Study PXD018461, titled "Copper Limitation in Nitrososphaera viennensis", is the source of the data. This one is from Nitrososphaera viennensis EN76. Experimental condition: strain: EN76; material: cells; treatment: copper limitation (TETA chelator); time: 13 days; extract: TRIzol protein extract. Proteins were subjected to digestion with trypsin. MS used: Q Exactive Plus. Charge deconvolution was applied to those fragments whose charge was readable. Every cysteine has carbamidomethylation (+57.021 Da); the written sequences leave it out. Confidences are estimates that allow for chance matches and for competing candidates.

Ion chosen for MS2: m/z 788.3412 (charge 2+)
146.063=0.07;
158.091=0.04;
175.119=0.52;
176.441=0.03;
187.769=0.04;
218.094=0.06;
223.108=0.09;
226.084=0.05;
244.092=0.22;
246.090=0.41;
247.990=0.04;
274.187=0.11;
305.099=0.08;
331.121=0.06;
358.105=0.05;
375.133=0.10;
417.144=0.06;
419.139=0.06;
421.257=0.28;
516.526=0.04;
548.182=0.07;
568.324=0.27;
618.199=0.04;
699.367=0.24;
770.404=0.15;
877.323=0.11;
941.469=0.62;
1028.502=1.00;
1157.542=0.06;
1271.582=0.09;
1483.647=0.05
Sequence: (ac)-MMNESGNAMFFVR
Conf.: very strong, 99%
Modified residues: acetylation on the N-terminus; Elemental formula: C67H102N18O20S3; Calculated monoisotopic mass: 1574.6680 Da; Precursor error: -0.1 ppm; Intensity explained: 91%; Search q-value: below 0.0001; Protein's organism: Nitrososphaera viennensis; Residues the ladder does not order: M1-M2, G6-N7
Peak identities: 146.06 a1, 158.09 y1-NH3, 175.12 y1, 218.09 internal MN-CO, 226.08 internal NE-H2O, 244.09 internal NE, 246.09 internal MN, 274.19 y2, 305.10 b2, 375.13 internal MNE, 419.14 b3, 421.26 y3, 548.18 b4, 568.32 y4, 618.20 b5-NH3, 699.37 y5, 770.40 y6, 877.32 b8, 941.47 y8, 1028.50 y9, 1157.54 y10, 1271.58 y11